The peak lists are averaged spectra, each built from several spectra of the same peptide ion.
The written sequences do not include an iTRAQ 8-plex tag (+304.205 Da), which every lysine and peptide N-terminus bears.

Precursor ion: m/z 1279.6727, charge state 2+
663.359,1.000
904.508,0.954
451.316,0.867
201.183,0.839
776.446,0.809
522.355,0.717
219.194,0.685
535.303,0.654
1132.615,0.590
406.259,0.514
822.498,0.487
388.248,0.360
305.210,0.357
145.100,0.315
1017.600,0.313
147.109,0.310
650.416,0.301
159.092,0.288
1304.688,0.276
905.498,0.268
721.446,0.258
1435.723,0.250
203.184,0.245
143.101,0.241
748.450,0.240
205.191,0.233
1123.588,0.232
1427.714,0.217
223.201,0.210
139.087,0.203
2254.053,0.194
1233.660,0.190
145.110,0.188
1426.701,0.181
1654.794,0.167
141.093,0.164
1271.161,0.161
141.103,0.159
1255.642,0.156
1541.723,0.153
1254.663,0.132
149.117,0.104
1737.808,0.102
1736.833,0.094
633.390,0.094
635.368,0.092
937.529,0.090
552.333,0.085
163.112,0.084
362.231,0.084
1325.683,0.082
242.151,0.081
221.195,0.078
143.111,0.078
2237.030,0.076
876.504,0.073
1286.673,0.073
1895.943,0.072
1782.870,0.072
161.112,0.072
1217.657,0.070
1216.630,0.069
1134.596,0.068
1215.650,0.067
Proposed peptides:
- TEQLQLDTAMWDTAQAK, very strong, 99%
Modified residues: only the fixed ones | Formula: C97[13C]14H180N28[15N]2O36S | Calculated mass: 2557.3308 Da | Backbone bonds with an ion: 16 of 16 | Protein: D-galactose/methyl-galactoside binding periplasmic protein MglB (mglB, P0AEE5) | Residues: 196-212 | Order taken from the database: none
Annotated peaks:
mz,ion
451.316,y1
522.355,y2
650.416,y3
721.446,y4
822.498,y5
937.529,y6
1123.588,y7
1254.663,y8
1325.683,y9
1426.701,y10
1541.723,y11
1654.794,y12
1782.870,y13
1895.943,y14
406.259,b1
535.303,b2
663.359,b3
776.446,b4
904.508,b5
1017.600,b6
1132.615,b7
1233.660,b8
1304.688,b9
1435.723,b10
1736.833,b12
633.390,y3-NH3
1215.650,b8-H2O
1216.630,b8-NH3
1286.673,b9-H2O
635.368,a3
748.450,a4
876.504,a5
1271.161,parent-NH3²⁺
242.151,int QL
159.092,imm(W)
305.210,whole tag
905.498,b5 isotope
1427.714,y10 isotope
1737.808,b12 isotope

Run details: Organism: Escherichia coli. The data were collected using HCD fragmentation.